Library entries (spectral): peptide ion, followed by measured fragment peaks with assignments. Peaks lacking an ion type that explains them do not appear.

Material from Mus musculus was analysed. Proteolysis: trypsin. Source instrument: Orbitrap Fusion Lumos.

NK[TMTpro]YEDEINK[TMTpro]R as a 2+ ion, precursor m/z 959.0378
175.1186 15 y1
305.2143 20 tag ion
519.3594 4 a2
530.3256 4 b2-NH3
547.3535 12 b2
590.3954 4 y2-NH3
607.4219 12 y2
682.4183 4 a3
704.4374 16 y3-NH3
710.4171 7 b3
721.4653 14 y3
817.5229 6 y4-NH3
834.5468 23 y4
839.4596 5 b4
902.0163 9 y9^2
945.5754 5 y5-H2O
946.5648 14 y5-NH3
950.5255 16 precursor-NH3^2
954.4850 22 b5
963.5899 100 y5
1061.5898 9 y6-NH3
1078.6168 21 y6
1083.5260 9 b6
1196.6180 6 b7
1207.6624 11 y7
1310.6554 4 b8
1353.6909 5 y8-NH3
1370.7214 18 y8
Confidence: secure